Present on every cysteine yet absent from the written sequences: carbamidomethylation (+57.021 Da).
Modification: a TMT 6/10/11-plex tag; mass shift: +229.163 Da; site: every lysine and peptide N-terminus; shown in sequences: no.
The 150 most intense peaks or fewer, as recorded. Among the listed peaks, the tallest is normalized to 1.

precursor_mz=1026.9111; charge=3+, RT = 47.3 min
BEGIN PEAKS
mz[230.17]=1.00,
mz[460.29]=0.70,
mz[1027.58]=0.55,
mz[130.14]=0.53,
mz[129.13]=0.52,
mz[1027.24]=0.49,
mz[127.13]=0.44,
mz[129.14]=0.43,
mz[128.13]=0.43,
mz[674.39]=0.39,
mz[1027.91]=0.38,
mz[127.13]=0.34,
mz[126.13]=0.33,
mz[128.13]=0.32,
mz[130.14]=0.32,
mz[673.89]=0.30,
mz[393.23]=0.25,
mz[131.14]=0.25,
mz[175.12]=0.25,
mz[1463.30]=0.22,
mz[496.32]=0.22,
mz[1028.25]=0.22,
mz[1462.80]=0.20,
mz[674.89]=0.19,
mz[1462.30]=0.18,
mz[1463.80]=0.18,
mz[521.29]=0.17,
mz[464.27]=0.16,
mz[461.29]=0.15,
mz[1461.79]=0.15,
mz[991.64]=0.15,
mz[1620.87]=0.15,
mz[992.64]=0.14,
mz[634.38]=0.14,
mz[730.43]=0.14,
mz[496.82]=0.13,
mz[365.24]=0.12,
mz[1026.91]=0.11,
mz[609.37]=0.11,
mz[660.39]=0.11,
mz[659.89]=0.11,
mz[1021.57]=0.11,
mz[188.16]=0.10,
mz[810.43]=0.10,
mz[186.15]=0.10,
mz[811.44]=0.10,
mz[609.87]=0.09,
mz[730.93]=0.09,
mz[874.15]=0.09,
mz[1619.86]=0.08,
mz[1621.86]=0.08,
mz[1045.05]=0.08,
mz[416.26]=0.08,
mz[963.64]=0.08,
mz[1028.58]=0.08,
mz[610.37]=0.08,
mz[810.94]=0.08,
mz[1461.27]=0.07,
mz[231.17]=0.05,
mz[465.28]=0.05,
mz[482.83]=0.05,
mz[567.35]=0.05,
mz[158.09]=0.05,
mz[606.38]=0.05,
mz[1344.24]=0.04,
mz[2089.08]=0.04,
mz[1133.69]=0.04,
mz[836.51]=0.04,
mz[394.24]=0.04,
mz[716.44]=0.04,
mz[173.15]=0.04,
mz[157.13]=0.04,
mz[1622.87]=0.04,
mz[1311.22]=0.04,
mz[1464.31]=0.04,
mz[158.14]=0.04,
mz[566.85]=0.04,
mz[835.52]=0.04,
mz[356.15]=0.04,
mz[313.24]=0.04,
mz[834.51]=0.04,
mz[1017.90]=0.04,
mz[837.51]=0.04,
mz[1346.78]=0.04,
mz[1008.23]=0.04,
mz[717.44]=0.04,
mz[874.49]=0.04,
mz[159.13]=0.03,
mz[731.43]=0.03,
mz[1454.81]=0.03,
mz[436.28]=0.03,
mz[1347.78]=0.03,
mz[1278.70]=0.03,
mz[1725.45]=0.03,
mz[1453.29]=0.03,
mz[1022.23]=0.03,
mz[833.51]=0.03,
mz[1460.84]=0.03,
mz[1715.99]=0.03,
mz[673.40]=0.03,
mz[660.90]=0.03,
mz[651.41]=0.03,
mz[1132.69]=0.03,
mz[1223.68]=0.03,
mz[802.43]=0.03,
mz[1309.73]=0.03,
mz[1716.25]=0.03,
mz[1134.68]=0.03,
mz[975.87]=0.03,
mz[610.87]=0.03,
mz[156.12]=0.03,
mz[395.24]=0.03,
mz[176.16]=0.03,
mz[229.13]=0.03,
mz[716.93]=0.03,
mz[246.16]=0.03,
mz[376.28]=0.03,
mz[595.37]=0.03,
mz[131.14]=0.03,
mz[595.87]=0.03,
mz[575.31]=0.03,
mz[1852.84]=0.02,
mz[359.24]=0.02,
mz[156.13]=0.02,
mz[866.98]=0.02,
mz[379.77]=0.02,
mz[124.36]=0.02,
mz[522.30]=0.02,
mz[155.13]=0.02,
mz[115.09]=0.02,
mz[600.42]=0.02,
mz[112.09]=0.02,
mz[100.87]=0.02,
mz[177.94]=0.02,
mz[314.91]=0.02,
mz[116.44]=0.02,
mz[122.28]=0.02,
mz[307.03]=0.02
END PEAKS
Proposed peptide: YAGLKPEELPTCESLKDTIAR
Certainty: confident
Mods: only the fixed ones; Organism: Mus musculus
Interpreted peaks:
* 230.17 = whole tag
* 460.29 = y4
* 130.14 = tag reporter
* 129.13 = tag reporter
* 127.13 = tag reporter
* 129.14 = tag reporter
* 128.13 = tag reporter
* 674.39 = b8^2+ iso1
* 127.13 = tag reporter
* 126.13 = tag reporter
* 128.13 = tag reporter
* 130.14 = tag reporter
* 673.89 = b8^2+
* 393.23 = b1
* 131.14 = tag reporter
* 175.12 = y1
* 496.32 = b5^2+
* 674.89 = b8^2+ iso2
* 521.29 = b3
* 464.27 = b2
* 461.29 = y4 iso1
* 991.64 = b5
* 1620.87 = y12 iso1
* 992.64 = b5 iso1
* 634.38 = b4
* 730.43 = b9^2+
* 496.82 = b5^2+ iso1
* 365.24 = a1
* 1026.91 = p^3+
* 609.37 = b7^2+
* 810.43 = y12^2+
* 811.44 = y12^2+ iso2
* 609.87 = b7^2+ iso1
* 730.93 = b9^2+ iso1
* 1619.86 = y12
* 1621.86 = y12 iso2
* 963.64 = a5
* 610.37 = b7^2+ iso2
* 810.94 = y12^2+ iso1
* 231.17 = whole tag iso1
* 465.28 = b2 iso1
* 567.35 = y8^2+ iso1
* 158.09 = y1-NH3
* 606.38 = a4
* 394.24 = b1 iso1
* 1622.87 = y12 iso3
* 566.85 = y8^2+
* 356.15 = internal PEE
* 1346.78 = b8
* 731.43 = b9^2+ iso2
* 436.28 = a2
* 1347.78 = b8 iso1
* 1132.69 = y8
* 610.87 = b7^2+ iso3
* 229.13 = y2-NH3
* 246.16 = y2
* 131.14 = tag reporter
* 575.31 = y5
* 359.24 = y3
* 866.98 = y13^2+
* 522.30 = b3 iso1
* 112.09 = imm R-NH3

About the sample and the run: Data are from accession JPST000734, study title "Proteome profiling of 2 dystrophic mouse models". Material from Mus musculus was analysed. Experimental condition: strain: C57BL/6 background; material: tibialis anterior muscle; health: mixed: healthy and Duchenne muscular dystrophy models; time: 16 weeks of age; multiplexed genotypes: wild type, mdx, mdx52 (3 mice each); fraction: IEF fraction 72. The protease used was trypsin. Recorded with HCD fragmentation (instrument: Q Exactive).